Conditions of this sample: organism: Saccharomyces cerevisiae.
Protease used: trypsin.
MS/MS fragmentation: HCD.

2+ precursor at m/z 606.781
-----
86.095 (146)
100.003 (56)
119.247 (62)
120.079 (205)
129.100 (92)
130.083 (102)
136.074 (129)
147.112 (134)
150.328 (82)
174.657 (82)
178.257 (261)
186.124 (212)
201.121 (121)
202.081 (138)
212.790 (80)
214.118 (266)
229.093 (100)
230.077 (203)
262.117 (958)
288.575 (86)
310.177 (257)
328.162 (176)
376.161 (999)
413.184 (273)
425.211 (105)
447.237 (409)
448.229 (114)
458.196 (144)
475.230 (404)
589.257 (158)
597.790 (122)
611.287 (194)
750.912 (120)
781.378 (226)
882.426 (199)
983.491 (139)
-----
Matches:
- NDTTGIWDYK [confident, 99%]
PTMs: none; Chemical formula: C54H77N13O19; Calculated monoisotopic mass: 1211.5459 Da; Backbone bonds with an ion: 7 of 9; Precursor neutral mass: 1211.547 Da
What each peak is: {"y1 +K": 147.112, "y2 +Y": 310.177, "y3 +D": 425.211, "y4 +W": 611.287, "y6 +GI": 781.378, "y7 +T": 882.426, "y8 +T": 983.491, "b2 +ND": 230.077, "y1-H2O": 129.100, "a2": 202.081, "imm L/I": 86.095, "imm Y": 136.074}